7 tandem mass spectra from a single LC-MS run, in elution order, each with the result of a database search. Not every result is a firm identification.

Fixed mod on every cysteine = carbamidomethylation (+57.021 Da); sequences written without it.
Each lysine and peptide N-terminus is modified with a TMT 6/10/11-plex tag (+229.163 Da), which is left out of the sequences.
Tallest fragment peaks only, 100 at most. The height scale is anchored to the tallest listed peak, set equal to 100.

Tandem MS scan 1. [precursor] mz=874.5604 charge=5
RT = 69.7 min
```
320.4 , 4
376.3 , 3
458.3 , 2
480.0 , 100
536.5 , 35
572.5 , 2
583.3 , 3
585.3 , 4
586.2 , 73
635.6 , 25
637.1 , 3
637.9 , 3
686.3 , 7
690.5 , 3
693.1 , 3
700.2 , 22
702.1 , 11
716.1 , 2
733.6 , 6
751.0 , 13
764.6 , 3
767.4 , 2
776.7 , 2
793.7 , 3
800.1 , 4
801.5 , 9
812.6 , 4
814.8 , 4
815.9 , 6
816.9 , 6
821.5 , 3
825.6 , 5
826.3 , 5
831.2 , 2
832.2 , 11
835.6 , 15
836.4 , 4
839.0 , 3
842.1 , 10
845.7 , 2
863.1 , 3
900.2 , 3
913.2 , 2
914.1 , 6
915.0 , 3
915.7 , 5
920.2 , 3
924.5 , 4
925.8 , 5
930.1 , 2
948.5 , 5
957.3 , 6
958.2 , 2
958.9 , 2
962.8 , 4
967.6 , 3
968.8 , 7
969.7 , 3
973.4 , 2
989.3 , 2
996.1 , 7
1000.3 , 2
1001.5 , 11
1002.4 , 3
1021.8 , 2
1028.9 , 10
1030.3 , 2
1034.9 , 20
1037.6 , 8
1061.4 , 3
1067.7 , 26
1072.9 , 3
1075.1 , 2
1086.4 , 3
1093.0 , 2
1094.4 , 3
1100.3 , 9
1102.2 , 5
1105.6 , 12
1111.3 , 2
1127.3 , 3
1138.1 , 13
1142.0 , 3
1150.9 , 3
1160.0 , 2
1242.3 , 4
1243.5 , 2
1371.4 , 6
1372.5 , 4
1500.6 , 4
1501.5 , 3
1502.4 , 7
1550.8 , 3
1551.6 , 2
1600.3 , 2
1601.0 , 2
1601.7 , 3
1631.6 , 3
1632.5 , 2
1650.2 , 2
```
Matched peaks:
m/z 376.3: y1
m/z 480.0: y4 2+
m/z 536.5: y5 2+
m/z 586.2: y6 2+
m/z 635.6: y7 2+
m/z 700.2: y8 2+
m/z 1034.9: y14 2+
m/z 458.3: b2
m/z 1242.3: b8
m/z 1371.4: b9
m/z 1500.6: b10
m/z 751.0: b10 2+
m/z 1631.6: b11
m/z 1086.4: b15 2+
m/z 1150.9: b16 2+
m/z 702.1: b10-H3PO4 2+
m/z 1243.5: b8 M+1
m/z 1632.5: b11 M+1
Leading candidate: EVEEDS(+79.97)EDEEMS(+79.97)EDEEDDS(+79.97)SGEEVVIPQKK, 75% or EVEEDS(+79.97)EDEEMS(+79.97)EDEEDDSS(+79.97)GEEVVIPQKK, 15%
Organism: Homo sapiens; Neutral mass: 4367.766 Da

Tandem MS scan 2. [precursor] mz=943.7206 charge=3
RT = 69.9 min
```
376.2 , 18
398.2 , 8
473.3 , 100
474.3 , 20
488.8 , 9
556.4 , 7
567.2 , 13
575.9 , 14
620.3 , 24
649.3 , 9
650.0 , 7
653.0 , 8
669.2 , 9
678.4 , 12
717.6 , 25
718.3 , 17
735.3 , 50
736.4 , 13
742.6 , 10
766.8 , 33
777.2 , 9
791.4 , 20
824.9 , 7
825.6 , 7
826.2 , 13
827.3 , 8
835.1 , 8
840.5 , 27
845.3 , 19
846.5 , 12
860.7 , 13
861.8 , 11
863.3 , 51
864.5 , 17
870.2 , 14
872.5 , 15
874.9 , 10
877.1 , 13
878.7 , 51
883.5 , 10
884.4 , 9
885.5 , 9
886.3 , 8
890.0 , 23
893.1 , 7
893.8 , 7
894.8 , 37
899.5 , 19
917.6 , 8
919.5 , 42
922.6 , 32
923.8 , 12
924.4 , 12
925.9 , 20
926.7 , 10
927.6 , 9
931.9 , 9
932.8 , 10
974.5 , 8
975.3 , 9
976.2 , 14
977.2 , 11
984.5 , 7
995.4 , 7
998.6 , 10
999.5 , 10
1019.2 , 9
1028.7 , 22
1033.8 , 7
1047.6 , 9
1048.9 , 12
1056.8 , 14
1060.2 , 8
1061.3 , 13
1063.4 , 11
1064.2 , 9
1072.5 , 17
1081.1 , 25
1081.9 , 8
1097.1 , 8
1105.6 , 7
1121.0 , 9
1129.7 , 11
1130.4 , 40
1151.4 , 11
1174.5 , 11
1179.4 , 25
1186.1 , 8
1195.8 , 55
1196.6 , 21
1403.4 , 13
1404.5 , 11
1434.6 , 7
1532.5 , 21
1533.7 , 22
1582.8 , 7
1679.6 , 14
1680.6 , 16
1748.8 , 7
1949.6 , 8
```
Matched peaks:
m/z 376.2: y1
m/z 473.3: y2
m/z 620.3: y3
m/z 735.3: y4
m/z 863.3: y5
m/z 575.9: y8 2+
m/z 649.3: y9 2+
m/z 1048.9: y15 2+
m/z 567.2: b3
m/z 976.2: b6
m/z 1403.4: b9
m/z 1532.5: b10
m/z 766.8: b10 2+
m/z 1679.6: b11
m/z 840.5: b11 2+
m/z 1105.6: b16 2+
m/z 1179.4: b17 2+
m/z 398.2: b2-H3PO4
m/z 1174.5: b8-H3PO4
m/z 1434.6: b10-H3PO4
m/z 717.6: b10-H3PO4 2+
m/z 791.4: b11-H3PO4 2+
m/z 874.9: b12-H2O 2+
m/z 1056.8: b16-H3PO4 2+
m/z 1130.4: b17-H3PO4 2+
m/z 488.8: y6 2+ or b6 2+
m/z 878.7: b13-H3PO4 2+ or y13-H3PO4 2+
m/z 474.3: y2 M+1
m/z 736.4: y4 M+1
m/z 864.5: y5 M+1
m/z 1404.5: b9 M+1
m/z 1680.6: b11 M+1
Leading candidate: S(+79.97)VAS(+79.97)NQS(+79.97)EMEFSSLQDM(+15.99)PK, 90%
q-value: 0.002; Organism: Homo sapiens; Neutral mass: 2828.140 Da

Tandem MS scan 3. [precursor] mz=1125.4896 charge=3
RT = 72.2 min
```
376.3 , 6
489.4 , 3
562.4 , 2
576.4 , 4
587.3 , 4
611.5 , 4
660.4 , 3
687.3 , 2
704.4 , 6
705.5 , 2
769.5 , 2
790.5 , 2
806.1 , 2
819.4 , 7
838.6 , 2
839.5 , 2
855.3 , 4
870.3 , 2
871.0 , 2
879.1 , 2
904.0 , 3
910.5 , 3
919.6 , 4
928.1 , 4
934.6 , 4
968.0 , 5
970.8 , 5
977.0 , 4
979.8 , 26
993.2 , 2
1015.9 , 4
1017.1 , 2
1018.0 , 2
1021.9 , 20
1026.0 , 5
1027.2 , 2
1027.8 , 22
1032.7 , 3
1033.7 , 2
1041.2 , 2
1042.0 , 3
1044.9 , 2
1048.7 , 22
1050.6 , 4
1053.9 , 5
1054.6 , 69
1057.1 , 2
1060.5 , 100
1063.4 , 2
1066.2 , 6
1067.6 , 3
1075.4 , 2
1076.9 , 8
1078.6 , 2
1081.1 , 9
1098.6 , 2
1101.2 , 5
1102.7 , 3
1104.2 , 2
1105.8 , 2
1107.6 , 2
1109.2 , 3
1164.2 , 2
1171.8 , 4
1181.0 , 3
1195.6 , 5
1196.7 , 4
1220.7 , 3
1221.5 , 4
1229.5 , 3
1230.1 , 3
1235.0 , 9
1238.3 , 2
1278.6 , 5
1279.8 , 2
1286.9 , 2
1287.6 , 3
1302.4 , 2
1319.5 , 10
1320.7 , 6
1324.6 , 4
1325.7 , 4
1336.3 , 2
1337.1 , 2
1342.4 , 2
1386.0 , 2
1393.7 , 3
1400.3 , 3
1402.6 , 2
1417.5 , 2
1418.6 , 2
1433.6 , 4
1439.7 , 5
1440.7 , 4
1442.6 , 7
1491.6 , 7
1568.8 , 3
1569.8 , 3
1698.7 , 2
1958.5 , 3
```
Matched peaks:
m/z 376.3: y1
m/z 489.4: y2
m/z 576.4: y3
m/z 704.4: y4
m/z 934.6: y6
m/z 1048.7: y7
m/z 1195.6: y8
m/z 1324.6: y9
m/z 1439.7: y10
m/z 1568.8: y11
m/z 979.8: y14 2+
m/z 1417.5: b7
m/z 904.0: b10 2+
m/z 1026.0: b12 2+
m/z 1278.6: b16 2+
m/z 1400.3: b18 2+
m/z 1319.5: b7-H3PO4
m/z 660.4: b7-H3PO4 2+
m/z 790.5: b9-H3PO4 2+
m/z 919.6: b11-H3PO4 2+
m/z 977.0: b12-H3PO4 2+
m/z 1171.8: b15-H3PO4 2+
m/z 1229.5: b16-H3PO4 2+
m/z 1286.9: b17-H3PO4 2+
m/z 705.5: y4 M+1
m/z 1196.7: y8 M+1
m/z 1325.7: y9 M+1
m/z 1418.6: b7 M+1
m/z 1440.7: y10 M+1
m/z 1569.8: y11 M+1
Leading candidate: KLS(+79.97)S(+79.97)S(+79.97)SEPYEEDEFNDDQSIK, 30% or KLS(+79.97)SS(+79.97)S(+79.97)EPYEEDEFNDDQSIK, 25% or KLS(+79.97)S(+79.97)SS(+79.97)EPYEEDEFNDDQSIK, 25% or KLSS(+79.97)S(+79.97)S(+79.97)EPYEEDEFNDDQSIK, 15%
Organism: Homo sapiens; Neutral mass: 3373.447 Da

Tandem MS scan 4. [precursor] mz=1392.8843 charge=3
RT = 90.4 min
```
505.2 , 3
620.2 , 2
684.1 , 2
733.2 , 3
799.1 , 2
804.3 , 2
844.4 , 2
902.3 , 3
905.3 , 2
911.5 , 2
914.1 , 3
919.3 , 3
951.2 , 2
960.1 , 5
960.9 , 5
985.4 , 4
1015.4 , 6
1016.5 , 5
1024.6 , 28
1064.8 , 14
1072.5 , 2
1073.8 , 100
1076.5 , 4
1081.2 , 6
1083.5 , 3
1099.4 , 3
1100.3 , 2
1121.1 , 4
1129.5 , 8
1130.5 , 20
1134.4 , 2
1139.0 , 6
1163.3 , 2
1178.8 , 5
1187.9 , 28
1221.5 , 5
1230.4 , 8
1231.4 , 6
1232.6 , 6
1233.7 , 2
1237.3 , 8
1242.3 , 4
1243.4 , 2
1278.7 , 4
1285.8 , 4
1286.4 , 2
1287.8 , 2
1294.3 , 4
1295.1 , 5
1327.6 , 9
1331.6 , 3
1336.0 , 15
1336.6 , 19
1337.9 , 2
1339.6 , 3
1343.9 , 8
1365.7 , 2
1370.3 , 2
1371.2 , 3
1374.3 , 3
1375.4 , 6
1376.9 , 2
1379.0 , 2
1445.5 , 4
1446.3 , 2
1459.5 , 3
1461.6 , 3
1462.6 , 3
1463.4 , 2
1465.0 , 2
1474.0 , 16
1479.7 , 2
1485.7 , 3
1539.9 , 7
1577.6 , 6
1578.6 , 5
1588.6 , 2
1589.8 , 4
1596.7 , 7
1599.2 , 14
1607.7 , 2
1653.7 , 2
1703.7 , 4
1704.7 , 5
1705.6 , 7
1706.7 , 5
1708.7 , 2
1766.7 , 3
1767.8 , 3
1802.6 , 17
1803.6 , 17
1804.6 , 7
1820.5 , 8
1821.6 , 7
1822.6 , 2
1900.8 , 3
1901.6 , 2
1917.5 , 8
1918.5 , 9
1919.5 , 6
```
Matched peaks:
m/z 505.2: y2
m/z 620.2: y3
m/z 902.3: y5
m/z 1705.6: y13
m/z 1820.5: y14
m/z 1073.8: y17 2+
m/z 1474.0: y25 2+
m/z 985.4: b6
m/z 1099.4: b7
m/z 1230.4: b8
m/z 1459.5: b11
m/z 1588.6: b12
m/z 1703.7: b13
m/z 1802.6: b14
m/z 919.3: y6-H3PO4
m/z 1134.4: y8-H3PO4
m/z 1024.6: y16 2+ or y17-H3PO4 2+
m/z 1187.9: y20-H3PO4 2+ or y19 2+
m/z 1100.3: b7 M+1
m/z 1231.4: b8 M+1
m/z 1704.7: b13 M+1
m/z 1706.7: y13 M+1
m/z 1803.6: b14 M+1
Leading candidate: FSEM(+15.99)MNNMGGDEDVDLPEVDGADDDSQDS(+79.97)DDEK as its M+1 isotope, 45% or FSEMM(+15.99)NNMGGDEDVDLPEVDGADDDSQDS(+79.97)DDEK as its M+1 isotope, 35% or FSEMMNNM(+15.99)GGDEDVDLPEVDGADDDSQDS(+79.97)DDEK as its M+1 isotope, 5% or FSEM(+15.99)MNNMGGDEDVDLPEVDGADDDSQ(+0.98)DS(+79.97)DDEK, 5%
Organism: Homo sapiens; Neutral mass: 4175.631 Da (M+1 peak)

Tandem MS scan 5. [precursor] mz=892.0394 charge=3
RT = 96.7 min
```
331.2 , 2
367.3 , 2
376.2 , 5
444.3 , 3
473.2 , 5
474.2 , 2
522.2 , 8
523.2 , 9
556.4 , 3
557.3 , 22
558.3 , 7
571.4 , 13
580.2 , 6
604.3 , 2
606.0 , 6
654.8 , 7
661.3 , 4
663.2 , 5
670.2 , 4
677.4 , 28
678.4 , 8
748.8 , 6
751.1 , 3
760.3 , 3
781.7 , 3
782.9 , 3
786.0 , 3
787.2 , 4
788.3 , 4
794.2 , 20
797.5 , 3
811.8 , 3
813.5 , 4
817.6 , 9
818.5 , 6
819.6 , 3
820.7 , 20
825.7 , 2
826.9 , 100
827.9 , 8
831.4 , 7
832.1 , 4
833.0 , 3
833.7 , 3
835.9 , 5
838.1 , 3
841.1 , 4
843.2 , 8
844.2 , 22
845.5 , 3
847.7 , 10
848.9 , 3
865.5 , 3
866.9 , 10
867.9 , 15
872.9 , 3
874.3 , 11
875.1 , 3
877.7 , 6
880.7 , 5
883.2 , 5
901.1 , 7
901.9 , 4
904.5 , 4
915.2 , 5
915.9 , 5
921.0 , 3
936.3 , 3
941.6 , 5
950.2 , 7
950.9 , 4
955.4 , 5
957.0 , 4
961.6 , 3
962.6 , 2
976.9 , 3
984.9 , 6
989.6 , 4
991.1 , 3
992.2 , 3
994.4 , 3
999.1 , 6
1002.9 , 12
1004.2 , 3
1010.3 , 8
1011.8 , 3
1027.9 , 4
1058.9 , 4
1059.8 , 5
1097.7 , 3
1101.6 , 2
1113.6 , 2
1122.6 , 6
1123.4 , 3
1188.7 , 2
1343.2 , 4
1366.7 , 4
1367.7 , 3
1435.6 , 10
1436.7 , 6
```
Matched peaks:
m/z 523.2: y5
m/z 580.2: y6
m/z 677.4: y7
m/z 844.2: y8
m/z 571.4: y11 2+
m/z 331.2: b1
m/z 444.3: b2
m/z 557.3: b3
m/z 955.4: b6
m/z 1122.6: b7
m/z 1366.7: b9
m/z 817.6: y9-H3PO4
m/z 1435.6: b10-H3PO4
m/z 866.9: b13-H3PO4 2+
m/z 558.3: b3 M+1
m/z 678.4: y7 M+1
m/z 818.5: y9-H3PO4 M+1
m/z 1367.7: b9 M+1
m/z 1436.7: b10-H3PO4 M+1
Leading candidate: TLLPWDS(+79.97)DES(+79.97)PEAS(+79.97)PGPPGPR, 95%
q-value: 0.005; Organism: Homo sapiens; Neutral mass: 2673.096 Da

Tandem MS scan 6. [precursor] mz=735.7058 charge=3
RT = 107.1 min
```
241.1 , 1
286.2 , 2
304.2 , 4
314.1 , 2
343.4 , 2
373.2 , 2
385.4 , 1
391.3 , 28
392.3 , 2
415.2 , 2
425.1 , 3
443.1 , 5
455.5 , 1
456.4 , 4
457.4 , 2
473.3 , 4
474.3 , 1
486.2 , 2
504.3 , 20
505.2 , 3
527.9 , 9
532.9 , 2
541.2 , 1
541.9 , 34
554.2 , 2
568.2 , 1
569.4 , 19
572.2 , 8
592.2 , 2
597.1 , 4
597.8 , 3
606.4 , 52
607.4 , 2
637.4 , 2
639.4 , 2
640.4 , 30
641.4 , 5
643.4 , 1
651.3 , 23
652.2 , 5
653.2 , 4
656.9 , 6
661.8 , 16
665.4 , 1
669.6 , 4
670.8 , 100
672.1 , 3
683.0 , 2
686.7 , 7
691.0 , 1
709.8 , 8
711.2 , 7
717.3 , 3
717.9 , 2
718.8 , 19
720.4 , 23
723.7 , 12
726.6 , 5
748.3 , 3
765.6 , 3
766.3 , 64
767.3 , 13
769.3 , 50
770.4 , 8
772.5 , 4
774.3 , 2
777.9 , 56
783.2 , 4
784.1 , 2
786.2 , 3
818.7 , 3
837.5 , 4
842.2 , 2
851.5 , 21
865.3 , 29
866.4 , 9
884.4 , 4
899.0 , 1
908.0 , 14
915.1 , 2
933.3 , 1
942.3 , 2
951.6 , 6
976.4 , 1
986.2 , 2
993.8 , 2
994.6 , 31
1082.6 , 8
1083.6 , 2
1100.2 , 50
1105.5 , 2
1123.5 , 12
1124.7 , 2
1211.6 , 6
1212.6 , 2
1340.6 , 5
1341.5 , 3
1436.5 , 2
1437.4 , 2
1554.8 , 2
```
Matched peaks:
m/z 304.2: y2
m/z 391.3: y3
m/z 504.3: y4
m/z 651.3: y5
m/z 766.3: y6
m/z 865.3: y7
m/z 994.6: y8
m/z 1123.5: y9
m/z 718.8: y12 2+
m/z 783.2: y13 2+
m/z 456.4: b2
m/z 569.4: b3
m/z 640.4: b4
m/z 884.4: b6
m/z 1082.6: b8
m/z 541.9: b8 2+
m/z 1211.6: b9
m/z 606.4: b9 2+
m/z 1340.6: b10
m/z 670.8: b10 2+
m/z 720.4: b11 2+
m/z 1554.8: b12
m/z 777.9: b12 2+
m/z 851.5: b13 2+
m/z 908.0: b14 2+
m/z 951.6: b15 2+
m/z 748.3: y6-H2O
m/z 709.8: y12-H2O 2+
m/z 532.9: b8-H2O 2+
m/z 392.3: y3 M+1
m/z 457.4: b2 M+1
m/z 505.2: y4 M+1
m/z 641.4: b4 M+1
m/z 767.3: y6 M+1
m/z 866.4: y7 M+1
m/z 1083.6: b8 M+1
m/z 1212.6: b9 M+1
m/z 1341.5: b10 M+1
Leading candidate: LLLAEDS(-18.01)EEEVDFLSER, 70% or LLLAEDSE(-18.01)EEVDFLSER, 10% or LLLAED(-18.01)SEEEVDFLSER, 5%
Organism: Homo sapiens; Neutral mass: 2204.096 Da

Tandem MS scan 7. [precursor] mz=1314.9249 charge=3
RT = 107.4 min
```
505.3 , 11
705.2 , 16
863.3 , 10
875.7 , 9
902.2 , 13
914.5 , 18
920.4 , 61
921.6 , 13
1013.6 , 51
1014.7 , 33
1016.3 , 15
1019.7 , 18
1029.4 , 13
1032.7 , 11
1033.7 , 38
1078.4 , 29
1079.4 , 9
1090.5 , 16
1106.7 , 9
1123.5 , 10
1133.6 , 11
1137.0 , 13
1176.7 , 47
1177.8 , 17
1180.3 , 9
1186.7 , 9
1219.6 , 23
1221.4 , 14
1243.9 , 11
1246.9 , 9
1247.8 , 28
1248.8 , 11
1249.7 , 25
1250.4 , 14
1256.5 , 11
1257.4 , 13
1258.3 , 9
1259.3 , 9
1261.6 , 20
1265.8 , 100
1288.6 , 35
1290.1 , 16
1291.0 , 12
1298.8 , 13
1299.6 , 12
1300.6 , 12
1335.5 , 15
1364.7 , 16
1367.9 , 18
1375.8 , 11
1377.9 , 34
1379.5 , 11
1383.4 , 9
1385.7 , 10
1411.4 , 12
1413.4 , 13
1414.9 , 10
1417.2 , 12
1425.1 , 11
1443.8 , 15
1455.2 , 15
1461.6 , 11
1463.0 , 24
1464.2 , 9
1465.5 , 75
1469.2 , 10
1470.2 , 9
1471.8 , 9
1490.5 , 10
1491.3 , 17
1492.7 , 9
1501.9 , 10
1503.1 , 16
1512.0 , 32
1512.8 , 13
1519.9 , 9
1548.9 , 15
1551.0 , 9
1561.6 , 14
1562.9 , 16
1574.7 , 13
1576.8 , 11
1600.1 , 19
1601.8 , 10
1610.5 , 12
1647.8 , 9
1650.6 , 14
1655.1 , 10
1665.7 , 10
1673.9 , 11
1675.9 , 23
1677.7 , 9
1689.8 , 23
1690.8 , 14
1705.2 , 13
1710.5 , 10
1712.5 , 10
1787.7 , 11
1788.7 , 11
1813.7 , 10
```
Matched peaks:
m/z 505.3: y2
m/z 863.3: y6
m/z 920.4: y7
m/z 1019.7: y8
m/z 1090.5: y9
m/z 1219.6: y10
m/z 1078.4: y19 2+
m/z 1465.5: y25 2+
m/z 1650.6: y29 2+
m/z 1377.9: b11
m/z 1492.7: b12
m/z 1512.0: b26 2+
m/z 1443.8: y13-NH3
m/z 1257.4: b22-H3PO4 2+
m/z 1029.4: y18 2+ or y19-H3PO4 2+
Leading candidate: N(+0.98)VLSSLAVYAEDS(+79.97)EPES(+79.97)DGEAGIEAVGSAAEEK, 60% or NVLSSLAVYAEDS(+79.97)EPES(+79.97)DGEAGIEAVGSAAEEK as its M+1 isotope, 30%
Organism: Homo sapiens; Neutral mass: 3941.753 Da

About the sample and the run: Sample organism: Homo sapiens. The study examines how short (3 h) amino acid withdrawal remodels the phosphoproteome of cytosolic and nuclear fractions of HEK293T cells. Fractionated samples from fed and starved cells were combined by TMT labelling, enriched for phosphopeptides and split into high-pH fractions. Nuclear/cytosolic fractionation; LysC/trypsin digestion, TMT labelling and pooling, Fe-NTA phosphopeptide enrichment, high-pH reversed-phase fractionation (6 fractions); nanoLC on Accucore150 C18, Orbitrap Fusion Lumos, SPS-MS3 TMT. Sample details: strain: HEK293T; material: cells; extract: phosphopeptide enrichment (Fe-NTA); fraction: 4. The digestion used trypsin. Spectra from Orbitrap Fusion Lumos, fragmentation method CID. Fragment tolerance: 0.5 m/z.